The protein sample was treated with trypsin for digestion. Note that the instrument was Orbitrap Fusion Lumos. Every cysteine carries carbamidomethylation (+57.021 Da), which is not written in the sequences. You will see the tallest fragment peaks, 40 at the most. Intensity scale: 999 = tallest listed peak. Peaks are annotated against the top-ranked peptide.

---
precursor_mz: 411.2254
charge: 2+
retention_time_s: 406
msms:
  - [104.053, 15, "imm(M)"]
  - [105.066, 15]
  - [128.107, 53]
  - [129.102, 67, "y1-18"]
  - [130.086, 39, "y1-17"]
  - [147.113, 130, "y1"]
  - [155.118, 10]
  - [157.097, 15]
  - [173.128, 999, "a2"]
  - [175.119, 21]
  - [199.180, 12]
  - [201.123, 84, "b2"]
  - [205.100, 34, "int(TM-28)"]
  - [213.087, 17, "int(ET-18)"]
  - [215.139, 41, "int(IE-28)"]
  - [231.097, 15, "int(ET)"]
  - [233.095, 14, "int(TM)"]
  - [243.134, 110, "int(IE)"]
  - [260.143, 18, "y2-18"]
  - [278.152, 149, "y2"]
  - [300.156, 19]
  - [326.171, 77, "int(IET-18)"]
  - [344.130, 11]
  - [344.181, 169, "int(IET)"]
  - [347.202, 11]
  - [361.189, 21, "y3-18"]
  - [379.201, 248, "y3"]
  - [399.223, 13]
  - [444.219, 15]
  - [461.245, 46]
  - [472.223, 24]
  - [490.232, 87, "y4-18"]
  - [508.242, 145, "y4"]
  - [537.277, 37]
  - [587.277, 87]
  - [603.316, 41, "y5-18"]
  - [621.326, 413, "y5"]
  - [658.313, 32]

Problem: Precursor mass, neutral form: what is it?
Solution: Neutral mass = 2 × (m/z − 1.00728) = 820.436 Da.

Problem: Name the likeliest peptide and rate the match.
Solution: SIIETMK (confident)